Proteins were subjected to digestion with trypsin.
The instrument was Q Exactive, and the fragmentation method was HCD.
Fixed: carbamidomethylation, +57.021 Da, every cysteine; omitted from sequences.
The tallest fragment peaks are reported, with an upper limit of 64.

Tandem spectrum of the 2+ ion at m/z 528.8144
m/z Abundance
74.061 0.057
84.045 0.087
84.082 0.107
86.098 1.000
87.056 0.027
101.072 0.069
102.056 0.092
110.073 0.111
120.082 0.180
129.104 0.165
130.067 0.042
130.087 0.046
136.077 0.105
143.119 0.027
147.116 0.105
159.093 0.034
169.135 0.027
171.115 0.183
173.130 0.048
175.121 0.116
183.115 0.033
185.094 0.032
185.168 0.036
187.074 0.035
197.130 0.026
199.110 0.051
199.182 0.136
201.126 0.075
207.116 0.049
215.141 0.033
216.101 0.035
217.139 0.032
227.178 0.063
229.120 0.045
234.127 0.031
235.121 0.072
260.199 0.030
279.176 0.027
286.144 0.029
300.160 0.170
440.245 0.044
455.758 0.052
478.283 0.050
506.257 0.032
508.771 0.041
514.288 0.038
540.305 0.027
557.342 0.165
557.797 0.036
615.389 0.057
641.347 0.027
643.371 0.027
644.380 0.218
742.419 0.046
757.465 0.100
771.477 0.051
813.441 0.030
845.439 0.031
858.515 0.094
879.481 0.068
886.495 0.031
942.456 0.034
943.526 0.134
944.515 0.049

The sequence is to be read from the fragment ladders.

The precursor, m/z 528.8144 with charge state 2+, has neutral mass 1055.614 Da.

y ions in order from the C-terminus, measured from water plus a proton (19.018):
y1 175.121: +156.103 = R
y(n) 557.342: +382.221 = residues not identified by this step
y(n) 644.380: +87.038 = S
y(n) 757.465: +113.085 = L/I
y(n) 886.495: +129.030 = E
y(n) 943.526: +57.031 = G
Intact peptide (MH+) less the final y ion: 113.10 = L/I

b ions, from the N-terminus, starting at a proton (1.007):
b2 171.115: +170.108 = a gap that fits A + V, or G + L/I (order open)
b3 300.160: +129.045 = E

So far the sequence reads LGELS<382.221>R, with masses in place of the unread parts. L stands for leucine or isoleucine, which have the same mass.

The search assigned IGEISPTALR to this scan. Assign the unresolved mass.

The gap of 382.221 is PTAL, calculated 382.222.
Whole peptide: calculated 1055.598 Da, measured 1055.614.

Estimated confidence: confident
Fragment assignments: 175.12 y(1) | 557.34 y(5) | 279.18 y(5) 2+ | 644.38 y(6) | 757.47 y(7) | 886.50 y(8) | 943.53 y(9) | 171.12 b(2) | 300.16 b(3) | 143.12 a(2) | 173.13 internal-IS-CO | 183.12 internal-IS-H2O | 185.09 internal-SP | 187.07 internal-GE | 199.11 internal-PT | 201.13 internal-IS | 286.14 internal-SPT | 74.06 T immonium | 84.05 E-H2O immonium | 86.10 L/I immonium | 102.06 E immonium